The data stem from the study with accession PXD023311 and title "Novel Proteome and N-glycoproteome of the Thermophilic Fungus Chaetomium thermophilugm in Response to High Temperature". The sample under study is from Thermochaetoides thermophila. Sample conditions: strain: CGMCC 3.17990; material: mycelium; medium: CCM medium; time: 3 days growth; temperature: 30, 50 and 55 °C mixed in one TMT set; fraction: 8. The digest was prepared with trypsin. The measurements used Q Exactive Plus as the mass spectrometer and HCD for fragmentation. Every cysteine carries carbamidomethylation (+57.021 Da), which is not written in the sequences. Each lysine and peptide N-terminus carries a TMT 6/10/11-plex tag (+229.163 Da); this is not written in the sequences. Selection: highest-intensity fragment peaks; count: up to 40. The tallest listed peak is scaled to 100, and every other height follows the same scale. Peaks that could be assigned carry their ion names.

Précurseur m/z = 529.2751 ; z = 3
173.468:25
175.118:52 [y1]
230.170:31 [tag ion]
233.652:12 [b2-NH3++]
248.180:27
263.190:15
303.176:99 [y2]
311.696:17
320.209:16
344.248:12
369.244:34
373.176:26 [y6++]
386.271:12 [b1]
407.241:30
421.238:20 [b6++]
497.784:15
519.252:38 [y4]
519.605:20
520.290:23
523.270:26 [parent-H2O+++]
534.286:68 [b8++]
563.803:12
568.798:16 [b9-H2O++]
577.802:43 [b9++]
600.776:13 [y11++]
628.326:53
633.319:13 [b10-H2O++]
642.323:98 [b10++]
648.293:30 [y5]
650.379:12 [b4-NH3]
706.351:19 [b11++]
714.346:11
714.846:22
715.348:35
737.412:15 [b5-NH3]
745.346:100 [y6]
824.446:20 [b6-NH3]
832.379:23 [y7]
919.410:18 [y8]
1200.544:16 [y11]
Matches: {"RPPSSSPESEQR": "high"}
Modified residues: only the fixed ones
Formula: C62[13C]4H109N20[15N]O24
Theoretical neutral mass: 1584.8059 Da
Share of listed intensity explained: 69%
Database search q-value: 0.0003
Observed mass: 1584.803 Da
Residues the ladder does not order: P2-S4